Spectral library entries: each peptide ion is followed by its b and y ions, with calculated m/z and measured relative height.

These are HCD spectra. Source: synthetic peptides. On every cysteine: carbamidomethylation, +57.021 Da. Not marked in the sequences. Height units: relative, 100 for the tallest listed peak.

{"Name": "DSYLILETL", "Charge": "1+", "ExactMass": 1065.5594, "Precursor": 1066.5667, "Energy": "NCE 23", "peak_list": [[233.150,3,"y2"],[362.192,2,"y3"],[366.130,15,"b3"],[475.276,5,"y4"],[479.214,76,"b4"],[588.360,10,"y5"],[592.298,100,"b5"],[701.444,4,"y6"],[705.382,57,"b6"],[834.424,52,"b7"],[864.508,2,"y7"],[935.472,40,"b8"]]}

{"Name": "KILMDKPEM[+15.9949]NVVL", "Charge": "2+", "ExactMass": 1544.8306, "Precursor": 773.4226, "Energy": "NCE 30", "peak_list": [[132.102,3,"y1"],[231.170,18,"y2"],[242.186,25,"b2"],[355.270,25,"b3"],[486.311,20,"b4"],[551.785,11,"b9^2+"],[601.338,34,"b5"],[608.807,34,"b10^2+"],[658.341,100,"b11^2+"],[707.875,52,"b12^2+"],[729.433,20,"b6"],[817.412,10,"y7"],[945.507,8,"y8"],[955.528,6,"b8"],[1060.534,10,"y9"],[1102.563,5,"b9"],[1191.575,10,"y10"],[1216.606,5,"b10"],[1304.659,14,"y11"],[1315.675,4,"b11"],[1417.743,4,"y12"]]}

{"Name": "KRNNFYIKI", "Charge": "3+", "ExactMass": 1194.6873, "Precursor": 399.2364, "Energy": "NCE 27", "peak_list": [[132.102,58,"y1"],[257.148,6,"b4^2+"],[260.197,85,"y2"],[285.203,2,"b2"],[330.682,12,"b5^2+"],[342.210,4,"y5^2+"],[373.281,27,"y3"],[399.246,100,"b3"],[412.214,33,"b6^2+"],[468.756,19,"b7^2+"],[513.289,15,"b4"],[532.804,15,"b8^2+"],[534.303,12,"y8^2+"],[536.344,42,"y4"],[660.358,15,"b5"],[683.413,8,"y5"],[823.421,48,"b6"],[936.505,42,"b7"]]}

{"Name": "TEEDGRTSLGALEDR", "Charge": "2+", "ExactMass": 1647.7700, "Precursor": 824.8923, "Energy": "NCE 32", "peak_list": [[175.119,37,"y1"],[231.098,8,"b2"],[290.146,25,"y2"],[360.140,1,"b3"],[532.273,3,"y4"],[587.812,100,"y11^2+"],[603.310,1,"y5"],[645.326,17,"y12^2+"],[660.331,9,"y6"],[688.290,5,"b6"],[709.847,24,"y13^2+"],[773.415,3,"y7"],[860.447,8,"y8"],[961.495,14,"y9"],[989.453,4,"b9"],[1046.475,2,"b10"],[1117.512,7,"b11"],[1230.596,5,"b12"],[1359.639,13,"b13"],[1474.666,16,"b14"]]}

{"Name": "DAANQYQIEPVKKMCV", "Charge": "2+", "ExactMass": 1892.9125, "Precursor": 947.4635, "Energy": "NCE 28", "peak_list": [[187.071,18,"b2"],[258.108,18,"b3"],[278.117,29,"y2"],[372.151,24,"b4"],[409.157,18,"y3"],[500.210,35,"b5"],[537.252,41,"y4"],[663.273,24,"b6"],[665.347,41,"y5"],[697.862,6,"y11^2+"],[761.891,12,"y12^2+"],[791.332,18,"b7"],[808.909,24,"b14^2+"],[818.913,29,"y13^2+"],[854.431,24,"y14^2+"],[861.469,100,"y7"],[888.924,18,"b15^2+"],[889.950,24,"y15^2+"],[904.416,18,"b8"],[990.511,35,"y8"],[1033.458,12,"b9"],[1103.595,29,"y9"],[1231.654,18,"y10"],[1394.717,18,"y11"]]}

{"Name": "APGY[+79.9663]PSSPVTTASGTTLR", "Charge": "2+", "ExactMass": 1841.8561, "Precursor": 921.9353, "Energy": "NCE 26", "peak_list": [[169.097,6,"b2"],[175.119,6,"y1"],[226.119,7,"b3"],[288.203,2,"y2"],[389.251,2,"y3"],[469.148,99,"b4"],[547.320,5,"y5"],[566.201,2,"b5"],[634.352,9,"y6"],[653.233,5,"b6"],[687.865,20,"y14^2+"],[705.389,8,"y7"],[740.265,11,"b7"],[806.437,9,"y8"],[809.380,6,"y15^2+"],[837.890,18,"y16^2+"],[886.417,57,"y17^2+"],[907.484,22,"y9"],[936.386,10,"b9"],[1006.553,2,"y10"],[1103.605,46,"y11"],[1190.638,11,"y12"],[1209.519,2,"b12"],[1277.670,3,"y13"],[1374.722,100,"y14"],[1674.773,5,"y16"]]}

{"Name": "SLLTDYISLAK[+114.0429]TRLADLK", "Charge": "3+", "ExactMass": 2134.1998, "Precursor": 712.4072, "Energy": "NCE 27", "peak_list": [[147.113,3,"y1"],[201.123,42,"b2"],[260.197,17,"y2"],[314.207,13,"b3"],[415.255,4,"b4"],[529.819,2,"y8^2+"],[530.282,3,"b5"],[565.338,3,"y9^2+"],[621.880,3,"y10^2+"],[665.396,21,"y11^2+"],[693.345,3,"b6"],[721.938,21,"y12^2+"],[803.470,22,"y13^2+"],[806.429,2,"b7"],[860.983,41,"y14^2+"],[911.507,100,"y15^2+"],[938.512,4,"b16^2+"],[968.049,77,"y16^2+"],[1129.669,2,"y9"],[1329.785,2,"y11"]]}

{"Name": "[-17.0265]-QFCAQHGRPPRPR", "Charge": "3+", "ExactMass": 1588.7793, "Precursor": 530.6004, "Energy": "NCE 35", "peak_list": [[175.119,53,"y1"],[259.108,16,"b2"],[272.172,12,"y2"],[311.693,48,"y5^2+"],[389.743,8,"y6^2+"],[418.254,72,"y7^2+"],[419.138,94,"b3"],[484.711,22,"b8^2+"],[486.784,100,"y8^2+"],[490.175,22,"b4"],[550.813,66,"y9^2+"],[586.331,98,"y10^2+"],[622.378,35,"y5"],[659.815,6,"b11^2+"],[666.347,51,"y11^2+"],[708.341,5,"b12^2+"],[755.293,10,"b6"],[968.416,7,"b8"]]}

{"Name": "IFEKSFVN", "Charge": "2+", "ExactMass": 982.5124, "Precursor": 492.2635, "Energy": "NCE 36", "peak_list": [[133.061,100,"y1"],[232.129,22,"y2"],[261.160,35,"b2"],[379.198,3,"y3"],[390.202,5,"b3"],[426.237,2,"b7^2+"],[466.230,3,"y4"],[518.297,4,"b4"],[594.325,21,"y5"],[605.329,7,"b5"],[723.367,21,"y6"],[752.398,6,"b6"],[870.436,15,"y7"]]}

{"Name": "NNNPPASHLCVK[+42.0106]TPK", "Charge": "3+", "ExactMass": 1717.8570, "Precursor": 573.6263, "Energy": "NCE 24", "peak_list": [[229.093,26,"b2"],[244.166,3,"y2"],[343.136,10,"b3"],[591.819,2,"y10^2+"],[640.345,19,"y11^2+"],[688.871,100,"y12^2+"],[745.893,29,"y13^2+"],[774.418,3,"y6"],[887.502,1,"y7"]]}

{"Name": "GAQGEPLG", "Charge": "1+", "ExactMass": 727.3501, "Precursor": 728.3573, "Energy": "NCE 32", "peak_list": [[129.066,7,"b2"],[189.123,8,"y2"],[257.124,10,"b3"],[286.176,100,"y3"],[314.146,11,"b4"],[443.188,10,"b5"],[540.241,2,"b6"],[653.325,4,"b7"]]}

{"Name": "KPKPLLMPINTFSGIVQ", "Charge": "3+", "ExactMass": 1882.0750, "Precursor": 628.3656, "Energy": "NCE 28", "peak_list": [[147.076,100,"y1"],[226.155,3,"b2"],[246.145,43,"y2"],[404.759,2,"b7^2+"],[416.250,1,"y4"],[453.286,4,"b8^2+"],[503.282,3,"y5"],[509.828,2,"b9^2+"],[566.849,2,"b10^2+"],[617.373,9,"b11^2+"],[677.471,2,"b6"],[690.907,8,"b12^2+"],[734.423,8,"b13^2+"],[762.934,57,"b14^2+"],[808.511,10,"b7"],[819.476,87,"b15^2+"],[869.010,57,"b16^2+"],[1018.648,2,"b9"],[1075.578,2,"y10"]]}

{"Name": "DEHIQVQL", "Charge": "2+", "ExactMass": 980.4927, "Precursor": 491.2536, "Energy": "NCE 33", "peak_list": [[132.102,39,"y1"],[260.160,4,"y2"],[312.143,12,"b5^2+"],[361.677,2,"b6^2+"],[382.136,51,"b3"],[495.220,41,"b4"],[623.278,100,"b5"],[722.347,37,"b6"],[850.405,5,"b7"]]}

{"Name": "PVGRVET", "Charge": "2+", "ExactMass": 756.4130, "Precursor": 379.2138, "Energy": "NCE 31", "peak_list": [[120.066,5,"y1"],[197.128,5,"b2"],[205.629,2,"b4^2+"],[319.685,3,"b6^2+"],[410.251,2,"b4"],[504.278,1,"y4"],[561.299,85,"y5"],[638.362,3,"b6"],[660.367,100,"y6"]]}